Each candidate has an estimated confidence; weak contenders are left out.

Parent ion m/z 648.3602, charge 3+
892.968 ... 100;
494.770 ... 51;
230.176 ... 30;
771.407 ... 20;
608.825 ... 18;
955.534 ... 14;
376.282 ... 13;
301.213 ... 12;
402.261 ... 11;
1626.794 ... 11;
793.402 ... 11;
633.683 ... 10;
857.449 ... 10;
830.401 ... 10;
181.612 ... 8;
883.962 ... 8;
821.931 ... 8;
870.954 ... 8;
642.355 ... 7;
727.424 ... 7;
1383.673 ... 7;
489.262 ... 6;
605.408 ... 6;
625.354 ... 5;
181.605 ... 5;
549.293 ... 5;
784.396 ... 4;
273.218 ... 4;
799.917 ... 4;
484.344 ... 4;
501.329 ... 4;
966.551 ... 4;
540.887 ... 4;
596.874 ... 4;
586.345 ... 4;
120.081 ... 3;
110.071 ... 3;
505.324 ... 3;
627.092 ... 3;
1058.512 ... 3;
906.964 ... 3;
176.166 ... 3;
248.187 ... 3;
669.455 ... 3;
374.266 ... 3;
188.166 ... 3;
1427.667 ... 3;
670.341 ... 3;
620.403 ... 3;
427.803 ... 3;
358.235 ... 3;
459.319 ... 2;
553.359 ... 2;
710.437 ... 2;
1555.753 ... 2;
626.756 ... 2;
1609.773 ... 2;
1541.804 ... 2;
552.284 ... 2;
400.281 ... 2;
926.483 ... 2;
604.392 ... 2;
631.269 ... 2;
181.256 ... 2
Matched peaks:
| m/z | ion |
|---|---|
| 376.282 | y1 +K[+229.1629] |
| 505.324 | y2 +E |
| 604.392 | y3 +V |
| 966.551 | y6 +FSQ |
| 552.284 | y7 2+ +D[+21.9819] |
| 608.825 | y8 2+ +L |
| 1541.804 | y11 +PVE |
| 771.407 | y11 2+ |
| 821.931 | y12 2+ +T |
| 301.213 | b1 +[+229.1629]-A |
| 402.261 | b2 +T |
| 727.424 | b5 +PVE |
| 273.218 | a1 |
| 374.266 | a2 |
| 642.355 | precursor-H2O 3+ |
| 120.081 | imm F |
Ranking:
#1 [+229.1629]-ATPVELDFSQVEK[+229.1629] + a sodium ion in place of a proton (+21.982 Da) (site open): 90%
Protein's organism: Escherichia coli
Neutral mass: 1942.059 Da

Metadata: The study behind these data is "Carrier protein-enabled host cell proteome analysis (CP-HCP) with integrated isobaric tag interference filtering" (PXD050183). The material is from Escherichia coli. For digestion, trypsin was used. Note that the data were acquired on Orbitrap Fusion with HCD fragmentation.